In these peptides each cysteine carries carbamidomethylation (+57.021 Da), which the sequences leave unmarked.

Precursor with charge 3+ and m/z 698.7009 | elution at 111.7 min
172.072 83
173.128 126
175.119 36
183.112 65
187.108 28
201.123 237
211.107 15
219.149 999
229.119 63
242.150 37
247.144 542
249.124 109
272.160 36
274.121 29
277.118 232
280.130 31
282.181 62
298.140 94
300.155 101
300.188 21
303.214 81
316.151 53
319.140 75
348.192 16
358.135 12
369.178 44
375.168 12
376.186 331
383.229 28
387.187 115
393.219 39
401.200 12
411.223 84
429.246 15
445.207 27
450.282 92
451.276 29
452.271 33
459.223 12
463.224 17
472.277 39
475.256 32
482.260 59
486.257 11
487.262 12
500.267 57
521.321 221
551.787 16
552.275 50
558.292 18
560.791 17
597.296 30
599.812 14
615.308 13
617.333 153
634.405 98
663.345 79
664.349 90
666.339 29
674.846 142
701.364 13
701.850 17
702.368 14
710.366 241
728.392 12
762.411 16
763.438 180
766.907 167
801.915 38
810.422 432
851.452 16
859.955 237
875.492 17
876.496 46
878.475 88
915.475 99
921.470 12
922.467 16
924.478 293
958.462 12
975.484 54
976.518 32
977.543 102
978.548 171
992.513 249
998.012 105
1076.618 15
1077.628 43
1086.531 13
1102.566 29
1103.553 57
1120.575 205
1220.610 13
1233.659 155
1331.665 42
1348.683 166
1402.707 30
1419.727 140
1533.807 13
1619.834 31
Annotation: y2 at 303.21 | y3 at 450.28 | y4 at 521.32 | y5 at 634.41 | y6 at 763.44 | y7 at 878.48 | y8 at 992.51 | y9 at 1120.58 | y9²⁺ at 560.79 | y10 at 1233.66 | y10²⁺ at 617.33 | y11 at 1348.68 | y11²⁺ at 674.85 | y12 at 1419.73 | y12²⁺ at 710.37 | y13²⁺ at 766.91 | y14 at 1619.83 | y14²⁺ at 810.42 | y15²⁺ at 859.96 | y16²⁺ at 924.48 | y17²⁺ at 998.01 | b2 at 247.14 | b3 at 376.19 | b4 at 475.26 | b10 at 1102.57 | y8-NH3 at 975.48 | y9-NH3 at 1103.55 | y9-H2O²⁺ at 551.79 | y9-NH3²⁺ at 552.28 | y11-NH3²⁺ at 666.34 | y12-NH3 at 1402.71 | y12-H2O²⁺ at 701.36 | y12-NH3²⁺ at 701.85 | y14-NH3²⁺ at 801.92 | y15-NH3²⁺ at 851.45 | y16-H2O²⁺ at 915.48 | b7-H2O at 728.39 | a2 at 219.15 | a3 at 348.19 | internal-SL-CO at 173.13 | internal-SL-H2O at 183.11 | internal-VS at 187.11 | internal-SL at 201.12 | internal-EV-H2O at 211.11 | internal-EV at 229.12 | internal-LQ at 242.15 | internal-FE-CO at 249.12 | internal-SLA at 272.16 | internal-FE at 277.12 | internal-EVS-H2O at 298.14 | internal-LAD at 300.16 | internal-EVS at 316.15 | internal-QND at 358.14 | internal-SLAD at 387.19
Candidate peptides:
* VFEVSLADLQNDEIAFRK [very strong]
Modifications: none
Molecular formula: C94H148N24O30
Calculated mass: 2093.0793 Da
Error: +0.7 ppm
Explained intensity: 81%
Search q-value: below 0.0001
Observed mass: 2093.081 Da
Residues the ladder does not order: R17-K18

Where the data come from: The sample analysed here came from Nematostella vectensis. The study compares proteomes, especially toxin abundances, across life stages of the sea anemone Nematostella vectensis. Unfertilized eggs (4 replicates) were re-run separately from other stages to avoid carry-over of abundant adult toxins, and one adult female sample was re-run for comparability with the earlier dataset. For digestion, trypsin was used. Note that the data were acquired on Q Exactive with HCD fragmentation.